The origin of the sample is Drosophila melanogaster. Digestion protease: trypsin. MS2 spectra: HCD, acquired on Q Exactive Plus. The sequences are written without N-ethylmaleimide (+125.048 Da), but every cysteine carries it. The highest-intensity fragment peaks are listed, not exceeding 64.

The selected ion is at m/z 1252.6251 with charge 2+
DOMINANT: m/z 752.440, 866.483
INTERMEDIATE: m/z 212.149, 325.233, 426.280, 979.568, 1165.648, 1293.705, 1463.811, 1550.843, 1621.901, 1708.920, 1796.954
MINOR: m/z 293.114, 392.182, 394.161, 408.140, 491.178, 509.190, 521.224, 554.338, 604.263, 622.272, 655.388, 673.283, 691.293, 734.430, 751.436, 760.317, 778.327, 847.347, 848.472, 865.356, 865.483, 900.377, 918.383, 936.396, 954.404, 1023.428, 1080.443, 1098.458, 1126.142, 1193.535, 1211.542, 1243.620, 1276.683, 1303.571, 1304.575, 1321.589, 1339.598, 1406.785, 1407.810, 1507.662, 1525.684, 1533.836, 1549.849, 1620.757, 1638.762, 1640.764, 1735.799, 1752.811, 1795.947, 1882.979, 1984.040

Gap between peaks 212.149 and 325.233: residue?
The peaks are 113.084 apart, matching leucine or isoleucine (L/I) with residue mass 113.084.

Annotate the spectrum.
y_2 212.149
y_3 325.233
y_4 426.280
y_5 554.338
y_6 655.388
y_7 752.440
y_8 866.483
y_9 979.568
y_10 1165.648
y_11 1293.705
y_12 1406.785
y_13 1463.811
y_14 1550.843
y_16 1708.920
y_17 1795.947
y_18 1882.979
y_19 1984.040
b_3 392.182
b_4 521.224
b_5 622.272
b_9 954.404
b_11 1098.458
b_12 1211.542
b_13 1339.598
b_14 1525.684
b_15 1638.762
b_16 1752.811
y_7-H2O 734.430
y_8-H2O 848.472
y_11-NH3 1276.683
b_5-H2O 604.263
b_6-H2O 691.293
b_7-H2O 778.327
b_8-H2O 865.356
b_9-H2O 936.396
b_10-H2O 1023.428
b_11-H2O 1080.443
b_12-H2O 1193.535
b_13-H2O 1321.589
b_14-H2O 1507.662
b_15-H2O 1620.757
prec-H2O(2+) 1243.620
int(YE) 293.114
int(YET) 394.161
int(DYE) 408.140
int(DYET) 509.190
y_17 iso1 1796.954

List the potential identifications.
IDYETSSSASGLQWLNPTQTLGK[+8.0142]
Confidence in the match: 99%

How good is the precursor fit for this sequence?
m/z (calc) = 1252.6234; error = +1.4 ppm.

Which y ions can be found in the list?
y2, y3, y4, y5, y6, y7, y8, y9, y10, y11, y12, y13, y14, y16, y17, y18 and y19.